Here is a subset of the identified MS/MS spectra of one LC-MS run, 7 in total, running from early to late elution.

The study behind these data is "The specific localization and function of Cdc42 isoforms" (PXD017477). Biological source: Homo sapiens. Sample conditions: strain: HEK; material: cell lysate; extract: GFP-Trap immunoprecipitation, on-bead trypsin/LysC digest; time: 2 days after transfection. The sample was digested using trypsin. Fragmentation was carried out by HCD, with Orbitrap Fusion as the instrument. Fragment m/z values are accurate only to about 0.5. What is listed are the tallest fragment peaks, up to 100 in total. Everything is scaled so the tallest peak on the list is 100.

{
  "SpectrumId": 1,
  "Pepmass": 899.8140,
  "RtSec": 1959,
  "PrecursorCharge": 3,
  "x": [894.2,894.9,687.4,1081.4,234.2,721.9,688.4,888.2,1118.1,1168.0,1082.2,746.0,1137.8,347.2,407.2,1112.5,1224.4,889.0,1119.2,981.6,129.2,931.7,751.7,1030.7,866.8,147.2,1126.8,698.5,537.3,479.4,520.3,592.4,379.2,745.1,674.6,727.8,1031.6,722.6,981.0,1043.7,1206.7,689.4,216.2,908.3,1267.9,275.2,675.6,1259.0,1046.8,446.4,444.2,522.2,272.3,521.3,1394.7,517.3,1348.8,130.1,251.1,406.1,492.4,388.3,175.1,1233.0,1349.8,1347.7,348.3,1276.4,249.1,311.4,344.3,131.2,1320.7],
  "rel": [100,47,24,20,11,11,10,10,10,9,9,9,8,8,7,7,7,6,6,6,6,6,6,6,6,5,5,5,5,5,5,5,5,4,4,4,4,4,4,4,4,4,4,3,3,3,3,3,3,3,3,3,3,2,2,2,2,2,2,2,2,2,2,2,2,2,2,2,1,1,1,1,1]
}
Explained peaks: 129.2 = y1-H2O, 147.2 = y1, 216.2 = y2-H2O, 234.2 = y2, 347.2 = y3, 406.1 = b4-H2O, 407.2 = b4-NH3, 446.4 = y4, 517.3 = y5, 520.3 = b5-NH3, 537.3 = b5, 687.4 = y20+++, 721.9 = b21-H2O+++, 888.2 = y17++, 894.2 = p-H2O+++, 931.7 = y18++, 981.0 = y19++, 1030.7 = y20++, 1081.4 = y21++, 1126.8 = b22++, 1137.8 = y22++, 1394.7 = y14
ID: QGTHITVVSHSRPVGHCLEAAAVLSK
Probability: 90%
Next best: none
Precursor neutral mass: 2696.420 Da

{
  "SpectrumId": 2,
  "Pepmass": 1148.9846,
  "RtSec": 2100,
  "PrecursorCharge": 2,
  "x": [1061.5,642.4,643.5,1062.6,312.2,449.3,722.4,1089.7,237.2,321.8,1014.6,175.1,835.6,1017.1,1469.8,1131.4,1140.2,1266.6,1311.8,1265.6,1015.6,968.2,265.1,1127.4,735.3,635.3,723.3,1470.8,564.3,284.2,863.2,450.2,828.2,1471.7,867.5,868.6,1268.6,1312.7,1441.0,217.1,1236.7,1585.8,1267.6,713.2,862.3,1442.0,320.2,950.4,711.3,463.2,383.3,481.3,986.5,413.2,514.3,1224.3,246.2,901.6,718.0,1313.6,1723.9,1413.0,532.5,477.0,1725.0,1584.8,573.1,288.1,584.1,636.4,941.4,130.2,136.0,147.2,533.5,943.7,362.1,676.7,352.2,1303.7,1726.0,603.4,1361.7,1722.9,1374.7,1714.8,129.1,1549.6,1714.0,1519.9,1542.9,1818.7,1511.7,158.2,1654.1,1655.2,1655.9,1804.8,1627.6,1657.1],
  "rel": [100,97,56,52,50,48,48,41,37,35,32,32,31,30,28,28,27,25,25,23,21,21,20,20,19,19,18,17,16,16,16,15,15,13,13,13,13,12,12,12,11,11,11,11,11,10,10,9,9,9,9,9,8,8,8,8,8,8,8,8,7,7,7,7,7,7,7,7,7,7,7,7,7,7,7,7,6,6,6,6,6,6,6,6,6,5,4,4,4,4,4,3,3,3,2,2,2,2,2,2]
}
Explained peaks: 136.0 = Y immonium, 158.2 = y1-NH3, 175.1 = y1, 237.2 = a2, 265.1 = b2, 312.2 = y2, 352.2 = b3, 449.3 = y3, 450.2 = y3 isotope, 463.2 = b4-H2O, 481.3 = b4, 584.1 = b5, 635.3 = y4, 636.4 = y4 isotope, 713.2 = b6, 722.4 = y5, 723.3 = y5 isotope, 735.3 = y12++, 828.2 = b7, 835.6 = y6, 986.5 = b9, 1017.1 = y17++, 1061.5 = y8, 1062.6 = y8 isotope, 1089.7 = y18-H2O++, 1131.4 = b10-H2O, 1140.2 = p-H2O++, 1311.8 = y10, 1312.7 = y10 isotope, 1469.8 = y12, 1470.8 = y12 isotope, 1584.8 = y13
ID: TYSECEDGTYSPEISWHHR
Probability: 90%
Next best: none
Precursor neutral mass: 2295.955 Da

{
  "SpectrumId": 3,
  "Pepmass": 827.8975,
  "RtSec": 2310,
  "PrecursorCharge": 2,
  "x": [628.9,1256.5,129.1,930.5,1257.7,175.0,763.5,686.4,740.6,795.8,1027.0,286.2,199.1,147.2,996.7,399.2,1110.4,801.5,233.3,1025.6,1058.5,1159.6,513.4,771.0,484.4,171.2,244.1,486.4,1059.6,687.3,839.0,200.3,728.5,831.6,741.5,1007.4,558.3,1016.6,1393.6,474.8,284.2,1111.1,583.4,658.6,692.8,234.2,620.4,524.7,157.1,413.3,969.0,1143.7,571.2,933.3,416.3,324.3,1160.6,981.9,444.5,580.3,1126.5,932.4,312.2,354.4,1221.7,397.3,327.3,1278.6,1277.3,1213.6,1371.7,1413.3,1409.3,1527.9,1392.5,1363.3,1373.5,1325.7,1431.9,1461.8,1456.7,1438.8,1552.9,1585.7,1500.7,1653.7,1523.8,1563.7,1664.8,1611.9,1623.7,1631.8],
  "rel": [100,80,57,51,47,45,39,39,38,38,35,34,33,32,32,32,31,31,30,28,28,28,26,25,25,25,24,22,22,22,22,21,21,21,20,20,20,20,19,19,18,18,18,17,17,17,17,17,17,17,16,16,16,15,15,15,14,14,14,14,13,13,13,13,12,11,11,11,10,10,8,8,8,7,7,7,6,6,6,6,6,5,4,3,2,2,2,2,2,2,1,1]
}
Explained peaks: 157.1 = y1-H2O, 171.2 = b2, 175.0 = y1, 284.2 = b3, 312.2 = y2, 399.2 = b4, 413.3 = y3, 484.4 = y4, 580.3 = y10++ or b6-NH3, 583.4 = y5, 628.9 = y11++, 686.4 = y6, 687.3 = y6 isotope, 801.5 = y7, 930.5 = y8, 1058.5 = y9, 1059.6 = y9 isotope, 1159.6 = y10, 1160.6 = y10 isotope, 1256.5 = y11, 1257.7 = y11 isotope, 1325.7 = b13-H2O, 1371.7 = y12, 1523.8 = y14-H2O
ID: LGLDPTQEDCVATHR
Probability: 90%
Next best: none
Precursor neutral mass: 1653.780 Da

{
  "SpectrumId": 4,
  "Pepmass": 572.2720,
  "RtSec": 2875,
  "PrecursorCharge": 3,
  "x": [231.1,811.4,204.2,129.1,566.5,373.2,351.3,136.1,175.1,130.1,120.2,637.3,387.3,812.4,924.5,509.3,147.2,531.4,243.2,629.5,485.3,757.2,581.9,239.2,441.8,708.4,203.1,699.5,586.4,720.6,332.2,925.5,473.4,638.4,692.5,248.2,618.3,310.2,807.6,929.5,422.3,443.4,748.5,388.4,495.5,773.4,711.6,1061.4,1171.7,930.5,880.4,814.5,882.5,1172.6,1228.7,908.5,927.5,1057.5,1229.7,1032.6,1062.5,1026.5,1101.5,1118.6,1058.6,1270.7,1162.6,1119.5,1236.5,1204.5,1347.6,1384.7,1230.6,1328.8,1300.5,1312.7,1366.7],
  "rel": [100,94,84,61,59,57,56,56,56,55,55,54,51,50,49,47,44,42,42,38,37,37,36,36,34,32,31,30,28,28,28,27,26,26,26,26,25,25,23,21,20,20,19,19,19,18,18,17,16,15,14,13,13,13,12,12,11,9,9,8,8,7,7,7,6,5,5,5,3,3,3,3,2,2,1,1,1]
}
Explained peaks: 120.2 = F immonium, 129.1 = y1-H2O, 136.1 = Y immonium, 147.2 = y1, 204.2 = y2, 248.2 = a2, 351.3 = y3, 373.2 = b3-NH3, 422.3 = y4, 495.5 = b8-H2O++, 509.3 = y5, 531.4 = y11++, 566.5 = p-H2O+++, 581.9 = y12++, 637.3 = y7, 638.4 = y7 isotope, 708.4 = y8, 720.6 = y14++, 773.4 = b6-H2O, 811.4 = y9, 812.4 = y9 isotope, 924.5 = y10, 925.5 = y10 isotope, 1061.4 = y11, 1062.5 = y11 isotope, 1118.6 = b10-NH3, 1119.5 = b10-NH3 isotope, 1162.6 = y12, 1347.6 = b13-NH3
ID: QFNYTHICAGASAFGK
Probability: 90%
Next best: none
Precursor neutral mass: 1713.794 Da

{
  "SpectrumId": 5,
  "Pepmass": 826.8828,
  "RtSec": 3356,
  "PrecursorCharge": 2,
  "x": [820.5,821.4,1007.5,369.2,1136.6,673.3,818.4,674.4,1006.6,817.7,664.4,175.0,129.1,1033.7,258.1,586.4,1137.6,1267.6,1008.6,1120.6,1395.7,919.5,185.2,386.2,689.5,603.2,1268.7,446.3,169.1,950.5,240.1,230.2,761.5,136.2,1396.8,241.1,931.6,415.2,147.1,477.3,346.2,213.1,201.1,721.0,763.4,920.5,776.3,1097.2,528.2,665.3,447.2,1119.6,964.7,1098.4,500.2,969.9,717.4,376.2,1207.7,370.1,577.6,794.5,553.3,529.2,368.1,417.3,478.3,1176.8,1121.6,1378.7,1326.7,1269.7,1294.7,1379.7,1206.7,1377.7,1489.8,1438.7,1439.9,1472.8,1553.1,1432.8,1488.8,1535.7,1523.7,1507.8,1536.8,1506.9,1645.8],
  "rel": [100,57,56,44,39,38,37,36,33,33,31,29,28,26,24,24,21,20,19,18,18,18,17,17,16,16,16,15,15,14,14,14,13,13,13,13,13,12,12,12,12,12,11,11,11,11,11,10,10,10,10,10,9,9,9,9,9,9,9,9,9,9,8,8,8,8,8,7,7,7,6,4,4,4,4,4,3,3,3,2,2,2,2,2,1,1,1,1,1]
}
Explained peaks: 175.0 = y1, 230.2 = a2, 240.1 = b2-H2O, 258.1 = b2, 368.1 = b3-H2O, 369.2 = b3-NH3, 370.1 = b3-NH3 isotope, 386.2 = b3, 446.3 = y4, 500.2 = b4-NH3, 603.2 = b5-NH3, 664.4 = y6, 665.3 = y6 isotope, 763.4 = y7, 817.7 = p-H2O++, 820.5 = y8, 821.4 = y8 isotope, 919.5 = y9, 920.5 = y9 isotope, 1033.7 = y10, 1119.6 = y11-NH3, 1136.6 = y11, 1137.6 = y11 isotope, 1267.6 = y12, 1268.7 = y12 isotope, 1378.7 = y13-NH3, 1379.7 = y13-NH3 isotope, 1395.7 = y13, 1396.8 = y13 isotope
ID: QEQMCNVGVSMGLTR
Probability: 90%
Next best: none
Precursor neutral mass: 1651.751 Da

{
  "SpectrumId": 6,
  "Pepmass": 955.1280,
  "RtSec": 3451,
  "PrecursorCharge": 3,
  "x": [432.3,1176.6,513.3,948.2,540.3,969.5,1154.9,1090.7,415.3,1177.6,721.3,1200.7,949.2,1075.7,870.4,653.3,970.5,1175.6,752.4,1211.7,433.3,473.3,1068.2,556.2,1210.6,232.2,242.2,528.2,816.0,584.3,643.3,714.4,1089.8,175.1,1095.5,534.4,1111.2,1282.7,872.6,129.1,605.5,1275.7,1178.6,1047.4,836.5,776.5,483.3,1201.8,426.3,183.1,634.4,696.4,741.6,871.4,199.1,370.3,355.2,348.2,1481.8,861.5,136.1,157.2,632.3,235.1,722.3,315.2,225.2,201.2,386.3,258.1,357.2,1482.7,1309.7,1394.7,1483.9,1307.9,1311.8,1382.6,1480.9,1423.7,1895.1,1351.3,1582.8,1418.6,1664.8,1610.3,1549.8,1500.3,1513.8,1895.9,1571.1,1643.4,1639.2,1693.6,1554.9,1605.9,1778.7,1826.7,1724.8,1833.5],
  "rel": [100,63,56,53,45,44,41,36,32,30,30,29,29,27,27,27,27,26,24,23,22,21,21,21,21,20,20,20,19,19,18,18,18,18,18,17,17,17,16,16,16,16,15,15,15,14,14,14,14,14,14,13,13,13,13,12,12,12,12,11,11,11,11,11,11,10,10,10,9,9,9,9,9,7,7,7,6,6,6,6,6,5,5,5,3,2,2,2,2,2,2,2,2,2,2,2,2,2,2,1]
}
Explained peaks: 157.2 = y1-H2O, 175.1 = y1, 232.2 = y2, 235.1 = b2, 348.2 = b3, 386.3 = b8++, 513.3 = y5, 528.2 = a5, 556.2 = b5, 584.3 = y6 or b12++, 643.3 = b6, 696.4 = b7-H2O, 714.4 = b7, 721.3 = y7, 722.3 = y7 isotope, 741.6 = y14++, 816.0 = y24+++, 836.5 = y8, 870.4 = b9, 871.4 = b9 isotope, 948.2 = y18++, 969.5 = b10, 970.5 = b10 isotope, 1047.4 = y20++, 1075.7 = y21++, 1095.5 = y10, 1111.2 = y22++, 1154.9 = y23++, 1210.6 = y11, 1382.6 = b14, 1394.7 = y13, 1481.8 = y14, 1482.7 = y14 isotope, 1582.8 = b16, 1895.1 = y18, 1895.9 = y18 isotope
ID: MCLAHSAGVVPTSQSLADMQDHAPAIGR
Probability: 90%
Next best: none
Precursor neutral mass: 2862.362 Da

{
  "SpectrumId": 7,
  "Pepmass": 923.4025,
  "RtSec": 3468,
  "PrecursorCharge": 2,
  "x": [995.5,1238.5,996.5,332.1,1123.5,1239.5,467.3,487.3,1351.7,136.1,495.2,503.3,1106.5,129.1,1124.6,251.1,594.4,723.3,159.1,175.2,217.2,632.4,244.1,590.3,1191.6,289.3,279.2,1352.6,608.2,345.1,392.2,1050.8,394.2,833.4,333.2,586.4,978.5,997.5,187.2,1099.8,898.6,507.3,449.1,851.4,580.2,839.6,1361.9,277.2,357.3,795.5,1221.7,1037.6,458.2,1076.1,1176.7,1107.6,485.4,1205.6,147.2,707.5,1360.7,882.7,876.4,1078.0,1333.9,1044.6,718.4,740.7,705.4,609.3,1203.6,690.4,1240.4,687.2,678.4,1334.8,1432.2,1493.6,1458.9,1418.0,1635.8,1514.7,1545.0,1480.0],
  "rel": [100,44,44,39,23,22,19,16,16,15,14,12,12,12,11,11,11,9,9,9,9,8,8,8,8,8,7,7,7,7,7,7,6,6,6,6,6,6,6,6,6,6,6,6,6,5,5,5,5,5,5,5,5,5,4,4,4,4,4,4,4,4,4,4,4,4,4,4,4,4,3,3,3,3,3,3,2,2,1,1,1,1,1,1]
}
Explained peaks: 136.1 = Y immonium, 175.2 = y1, 217.2 = b2, 289.3 = y2, 332.1 = b3, 467.3 = a4, 485.4 = y4-H2O, 495.2 = b4, 503.3 = y4, 580.2 = a5, 590.3 = b5-H2O, 608.2 = b5, 609.3 = b5 isotope, 632.4 = y5, 705.4 = b6-H2O, 723.3 = b6, 795.5 = y6, 833.4 = b7-H2O, 851.4 = b7, 898.6 = y7, 978.5 = y8-NH3, 995.5 = y8, 996.5 = y8 isotope, 1106.5 = y9-NH3, 1107.6 = y9-NH3 isotope, 1123.5 = y9, 1124.6 = y9 isotope, 1238.5 = y10, 1239.5 = y10 isotope, 1351.7 = y11, 1352.6 = y11 isotope, 1514.7 = y12
ID: TDDYLDQPCYETINR
Probability: 90%
Next best: none
Precursor neutral mass: 1844.790 Da